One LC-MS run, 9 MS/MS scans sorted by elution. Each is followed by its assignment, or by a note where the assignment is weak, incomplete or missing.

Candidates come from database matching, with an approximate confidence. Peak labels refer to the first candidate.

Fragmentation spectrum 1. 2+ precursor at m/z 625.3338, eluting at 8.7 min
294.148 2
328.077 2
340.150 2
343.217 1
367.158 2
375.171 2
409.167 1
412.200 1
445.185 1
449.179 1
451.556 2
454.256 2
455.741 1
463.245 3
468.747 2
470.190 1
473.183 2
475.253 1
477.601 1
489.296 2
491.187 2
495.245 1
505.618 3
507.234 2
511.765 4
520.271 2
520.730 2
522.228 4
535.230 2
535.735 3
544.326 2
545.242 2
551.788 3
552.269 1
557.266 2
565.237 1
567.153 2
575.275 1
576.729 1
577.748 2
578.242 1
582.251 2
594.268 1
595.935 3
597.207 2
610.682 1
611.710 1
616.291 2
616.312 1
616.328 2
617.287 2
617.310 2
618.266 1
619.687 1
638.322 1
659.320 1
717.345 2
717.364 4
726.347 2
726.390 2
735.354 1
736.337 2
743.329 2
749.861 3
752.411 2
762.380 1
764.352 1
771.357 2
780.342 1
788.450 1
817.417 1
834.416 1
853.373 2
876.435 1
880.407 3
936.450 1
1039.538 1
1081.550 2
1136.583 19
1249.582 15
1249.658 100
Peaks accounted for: 544.326: y5; 752.411: y7; 455.741: y9 2+; 1039.538: y10; 520.271: y10 2+; 1136.583: y11; 617.310: b6-H2O; 616.328: p-H2O 2+
Peptide candidates: {"IPEGTHAGQLAR": 0.45, "none of these": 0.55}

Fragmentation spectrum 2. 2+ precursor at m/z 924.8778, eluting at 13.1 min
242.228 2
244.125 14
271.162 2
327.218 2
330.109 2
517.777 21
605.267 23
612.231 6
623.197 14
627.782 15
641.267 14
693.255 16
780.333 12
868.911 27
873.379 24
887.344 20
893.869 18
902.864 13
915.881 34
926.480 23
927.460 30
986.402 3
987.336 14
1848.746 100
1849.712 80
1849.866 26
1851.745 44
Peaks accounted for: no assignments
Peptide candidates: unidentified

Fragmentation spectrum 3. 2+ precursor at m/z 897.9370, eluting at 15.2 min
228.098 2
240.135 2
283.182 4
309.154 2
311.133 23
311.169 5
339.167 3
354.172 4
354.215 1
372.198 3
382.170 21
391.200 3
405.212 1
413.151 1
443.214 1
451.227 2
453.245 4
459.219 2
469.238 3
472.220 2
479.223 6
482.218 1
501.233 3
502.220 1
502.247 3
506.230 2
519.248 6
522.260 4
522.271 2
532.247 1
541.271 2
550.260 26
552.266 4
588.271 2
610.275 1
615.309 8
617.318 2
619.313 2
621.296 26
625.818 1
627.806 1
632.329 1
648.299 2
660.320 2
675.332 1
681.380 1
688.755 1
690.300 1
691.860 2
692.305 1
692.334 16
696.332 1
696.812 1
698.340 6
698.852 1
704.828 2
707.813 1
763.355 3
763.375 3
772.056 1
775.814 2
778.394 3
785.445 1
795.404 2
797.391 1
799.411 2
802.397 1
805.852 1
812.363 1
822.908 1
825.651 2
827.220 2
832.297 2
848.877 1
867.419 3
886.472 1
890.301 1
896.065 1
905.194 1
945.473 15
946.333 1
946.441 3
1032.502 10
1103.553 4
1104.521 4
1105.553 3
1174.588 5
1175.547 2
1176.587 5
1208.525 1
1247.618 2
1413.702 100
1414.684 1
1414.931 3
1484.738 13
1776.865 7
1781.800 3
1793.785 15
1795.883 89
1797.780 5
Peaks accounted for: no assignments
Peptide candidates: no confident match

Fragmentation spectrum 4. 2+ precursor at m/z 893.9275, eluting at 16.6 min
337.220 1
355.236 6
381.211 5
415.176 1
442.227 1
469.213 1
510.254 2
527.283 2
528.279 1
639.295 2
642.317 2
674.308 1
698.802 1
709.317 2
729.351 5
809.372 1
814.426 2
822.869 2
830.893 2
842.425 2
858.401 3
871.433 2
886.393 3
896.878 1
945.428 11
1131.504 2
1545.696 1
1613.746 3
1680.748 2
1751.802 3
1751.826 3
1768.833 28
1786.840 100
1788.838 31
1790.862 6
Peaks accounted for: no assignments
Peptide candidates: none found
Part of the spectrum fits: QLLGNESVSESNFYAK (2+), giving 355.236: b3; 381.211: y3; 528.279: y4; 858.401: y7; 945.428: y8

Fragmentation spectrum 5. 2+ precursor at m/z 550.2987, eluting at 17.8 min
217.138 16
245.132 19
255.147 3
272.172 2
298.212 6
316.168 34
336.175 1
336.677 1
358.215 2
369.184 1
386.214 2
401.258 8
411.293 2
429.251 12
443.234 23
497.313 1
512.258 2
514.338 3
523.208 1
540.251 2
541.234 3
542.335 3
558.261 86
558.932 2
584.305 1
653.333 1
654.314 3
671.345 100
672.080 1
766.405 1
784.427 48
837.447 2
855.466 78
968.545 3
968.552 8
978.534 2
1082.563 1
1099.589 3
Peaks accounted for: no assignments
Peptide candidates: no confident match
Part of the spectrum fits: MLALLNGNPR (2+), giving 245.132: b2; 272.172: y2; 316.168: b3; 386.214: y3; 429.251: b4; 443.234: y4; 542.335: b5

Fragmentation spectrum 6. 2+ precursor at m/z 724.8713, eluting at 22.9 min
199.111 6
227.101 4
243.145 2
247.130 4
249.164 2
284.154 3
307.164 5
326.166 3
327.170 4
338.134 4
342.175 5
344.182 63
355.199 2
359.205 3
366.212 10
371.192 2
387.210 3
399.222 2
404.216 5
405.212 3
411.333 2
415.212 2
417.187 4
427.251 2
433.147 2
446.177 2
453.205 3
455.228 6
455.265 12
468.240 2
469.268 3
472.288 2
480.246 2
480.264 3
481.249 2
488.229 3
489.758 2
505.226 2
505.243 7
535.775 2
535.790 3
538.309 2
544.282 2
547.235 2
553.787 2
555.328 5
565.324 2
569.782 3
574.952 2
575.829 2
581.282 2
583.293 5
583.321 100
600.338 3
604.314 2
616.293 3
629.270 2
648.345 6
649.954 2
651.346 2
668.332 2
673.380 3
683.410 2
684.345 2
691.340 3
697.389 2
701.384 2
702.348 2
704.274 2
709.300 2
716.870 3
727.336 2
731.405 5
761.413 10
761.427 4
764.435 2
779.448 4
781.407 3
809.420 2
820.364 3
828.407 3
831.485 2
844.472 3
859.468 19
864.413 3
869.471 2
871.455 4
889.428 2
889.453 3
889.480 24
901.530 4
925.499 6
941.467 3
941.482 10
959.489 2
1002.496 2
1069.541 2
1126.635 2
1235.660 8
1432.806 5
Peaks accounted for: no assignments
Peptide candidates: no peptide assigned

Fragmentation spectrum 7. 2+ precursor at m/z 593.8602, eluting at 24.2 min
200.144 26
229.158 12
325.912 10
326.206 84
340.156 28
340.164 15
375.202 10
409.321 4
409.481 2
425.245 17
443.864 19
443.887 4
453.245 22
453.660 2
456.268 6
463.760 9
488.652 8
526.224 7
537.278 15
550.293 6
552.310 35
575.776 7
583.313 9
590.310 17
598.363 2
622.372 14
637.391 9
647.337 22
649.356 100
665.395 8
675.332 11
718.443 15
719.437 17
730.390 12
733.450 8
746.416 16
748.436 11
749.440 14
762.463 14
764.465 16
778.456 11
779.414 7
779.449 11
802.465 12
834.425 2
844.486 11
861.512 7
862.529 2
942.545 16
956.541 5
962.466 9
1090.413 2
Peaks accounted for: no assignments
Peptide candidates: unknown

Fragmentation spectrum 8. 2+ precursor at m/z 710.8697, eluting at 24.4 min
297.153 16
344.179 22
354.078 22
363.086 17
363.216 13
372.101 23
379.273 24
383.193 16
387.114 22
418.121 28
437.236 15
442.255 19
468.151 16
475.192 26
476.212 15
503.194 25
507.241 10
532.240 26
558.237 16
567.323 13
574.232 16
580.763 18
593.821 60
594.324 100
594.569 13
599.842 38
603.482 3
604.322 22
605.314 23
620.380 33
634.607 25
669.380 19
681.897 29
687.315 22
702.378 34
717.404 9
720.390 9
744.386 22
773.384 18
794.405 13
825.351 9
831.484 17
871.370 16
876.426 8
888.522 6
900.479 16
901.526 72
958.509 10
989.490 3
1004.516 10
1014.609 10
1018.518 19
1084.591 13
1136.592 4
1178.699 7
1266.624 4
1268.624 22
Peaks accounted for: no assignments
Peptide candidates: unassigned

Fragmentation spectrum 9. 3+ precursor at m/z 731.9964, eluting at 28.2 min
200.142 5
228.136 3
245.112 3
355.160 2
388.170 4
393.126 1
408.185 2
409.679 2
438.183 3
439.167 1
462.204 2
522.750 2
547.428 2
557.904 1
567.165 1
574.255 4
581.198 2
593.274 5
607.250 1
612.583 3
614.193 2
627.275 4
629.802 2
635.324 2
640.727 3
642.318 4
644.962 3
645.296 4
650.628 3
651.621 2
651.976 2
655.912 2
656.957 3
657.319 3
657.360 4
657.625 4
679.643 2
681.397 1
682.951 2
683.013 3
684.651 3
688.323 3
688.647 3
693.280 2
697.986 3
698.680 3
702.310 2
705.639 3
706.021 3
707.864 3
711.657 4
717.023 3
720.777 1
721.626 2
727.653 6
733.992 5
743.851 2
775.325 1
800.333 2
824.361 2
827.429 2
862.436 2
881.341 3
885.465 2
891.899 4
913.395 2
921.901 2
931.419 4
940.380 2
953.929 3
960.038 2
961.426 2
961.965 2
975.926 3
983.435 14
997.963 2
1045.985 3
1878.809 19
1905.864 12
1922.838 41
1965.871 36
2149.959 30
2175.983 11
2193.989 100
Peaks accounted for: no assignments
Peptide candidates: unknown

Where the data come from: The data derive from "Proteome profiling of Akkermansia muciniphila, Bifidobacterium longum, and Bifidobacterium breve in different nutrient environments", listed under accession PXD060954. Organism(s): Akkermansia muciniphila ATCC BAA-835. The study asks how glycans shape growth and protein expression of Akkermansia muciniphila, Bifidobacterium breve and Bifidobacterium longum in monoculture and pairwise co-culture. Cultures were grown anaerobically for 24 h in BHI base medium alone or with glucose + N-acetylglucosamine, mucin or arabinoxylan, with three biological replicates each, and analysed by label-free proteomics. The sample: strain: ATCC BAA-835; treatment: monoculture; medium: BHI base medium; material: cell pellet; time: 24 h. The proteins were cleaved with trypsin. Acquisition instrument: timsTOF Pro.